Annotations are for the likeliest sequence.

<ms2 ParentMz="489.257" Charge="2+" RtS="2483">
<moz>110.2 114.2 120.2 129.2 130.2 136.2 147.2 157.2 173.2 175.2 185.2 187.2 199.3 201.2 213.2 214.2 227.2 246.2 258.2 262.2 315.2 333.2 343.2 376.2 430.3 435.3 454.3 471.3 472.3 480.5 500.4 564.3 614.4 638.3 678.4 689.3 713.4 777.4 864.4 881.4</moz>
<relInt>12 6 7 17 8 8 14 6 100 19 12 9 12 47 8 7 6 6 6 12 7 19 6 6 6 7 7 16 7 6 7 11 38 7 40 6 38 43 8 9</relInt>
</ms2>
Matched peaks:
175.2 → y1
435.3 → y3
564.3 → y4
678.4 → y5
777.4 → y6
201.2 → b2
157.2 → y1-H2O
173.2 → a2
480.5 → prec-H2O^2
Candidate: SLVNEM[+15.9949]LR, high
Modified residues: oxidation on M6
Chemical formula: C40H72N12O14S
Calculated monoisotopic mass: 976.5012 Da
Backbone bonds with an ion: 5 of 7
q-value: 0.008
Order not shown by the fragments: S1-L2, M6-L7

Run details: Organism of origin: Salmonella phage SPN3US. Proteins were digested with trypsin. Mass spectrometer used: Orbitrap Fusion Lumos. Fragment masses are of low resolution, good to about 0.5 m/z.